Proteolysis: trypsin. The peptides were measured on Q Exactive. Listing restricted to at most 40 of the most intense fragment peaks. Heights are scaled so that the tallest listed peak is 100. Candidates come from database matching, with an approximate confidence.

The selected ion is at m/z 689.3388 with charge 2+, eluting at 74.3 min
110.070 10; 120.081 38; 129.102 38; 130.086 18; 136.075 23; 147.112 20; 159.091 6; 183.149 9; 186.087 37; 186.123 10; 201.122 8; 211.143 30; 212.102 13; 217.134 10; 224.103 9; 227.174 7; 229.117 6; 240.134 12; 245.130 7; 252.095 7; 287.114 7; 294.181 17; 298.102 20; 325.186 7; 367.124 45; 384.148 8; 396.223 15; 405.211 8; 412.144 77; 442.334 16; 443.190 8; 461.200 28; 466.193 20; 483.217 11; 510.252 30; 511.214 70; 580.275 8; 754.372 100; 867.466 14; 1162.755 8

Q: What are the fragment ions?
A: 147.11 (y(1)) | 294.18 (y(2)) | 510.25 (y(4)) | 754.37 (y(6)) | 867.47 (y(7)) | 298.10 (b(3)) | 412.14 (b(4)) | 511.21 (b(5)) | 129.10 (y(1)-18) | 130.09 (y(1)-17) | 405.21 (y(3)-18) | 384.15 (a(4)) | 483.22 (a(5)) | 183.15 (int IP-28) | 186.09 (int AN) | 211.14 (int IP) | 217.13 (int PF-28) | 245.13 (int PF) | 461.20 (int PFSE) | 120.08 (imm F)

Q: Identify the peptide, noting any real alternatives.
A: {"[-17.0265]-QDANVIPFSEFK": "very strong, 99%"}

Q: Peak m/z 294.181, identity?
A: At m/z 294.181: y(2), corresponding to the last 2 residues (FK), charge 1+.

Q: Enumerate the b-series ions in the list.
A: b3, b4 and b5.

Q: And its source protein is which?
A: ATP-dependent zinc metalloprotease FtsH (ftsH, A0AA87TEG4, Treponema medium), residues 65 to 76.

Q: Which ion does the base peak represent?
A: m/z 754.372 = y(6); the last 6 residues (PFSEFK), charge 1+.